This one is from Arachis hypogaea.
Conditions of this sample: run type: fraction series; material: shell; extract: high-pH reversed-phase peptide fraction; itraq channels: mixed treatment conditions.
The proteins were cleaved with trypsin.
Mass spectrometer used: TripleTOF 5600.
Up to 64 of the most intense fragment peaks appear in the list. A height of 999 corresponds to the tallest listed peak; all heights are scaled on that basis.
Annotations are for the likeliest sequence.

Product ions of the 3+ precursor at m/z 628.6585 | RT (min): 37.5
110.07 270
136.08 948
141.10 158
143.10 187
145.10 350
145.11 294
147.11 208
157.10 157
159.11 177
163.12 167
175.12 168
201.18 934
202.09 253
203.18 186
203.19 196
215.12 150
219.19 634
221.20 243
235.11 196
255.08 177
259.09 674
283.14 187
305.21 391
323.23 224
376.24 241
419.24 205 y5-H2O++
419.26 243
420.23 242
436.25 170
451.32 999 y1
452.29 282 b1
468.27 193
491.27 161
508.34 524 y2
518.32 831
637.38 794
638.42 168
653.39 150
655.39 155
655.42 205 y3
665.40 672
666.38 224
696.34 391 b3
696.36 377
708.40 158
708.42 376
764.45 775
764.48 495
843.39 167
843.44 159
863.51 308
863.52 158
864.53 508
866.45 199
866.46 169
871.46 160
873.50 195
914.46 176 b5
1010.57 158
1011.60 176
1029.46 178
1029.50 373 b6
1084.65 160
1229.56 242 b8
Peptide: [iTRAQ8plex]-FEDFADAEFGK[iTRAQ8plex], probability 0.99
Calculated monoisotopic mass: 1882.9563 Da; Bond coverage: 7 of 10; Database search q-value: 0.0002; Protein match: SAM-dependent MTase RsmB/NOP-type domain-containing protein (Ahy_A03g010620, A0A445DMY2); Protein's organism: Arachis hypogaea; Residues the ladder does not order: E2-D3, F4-A5, A7-E8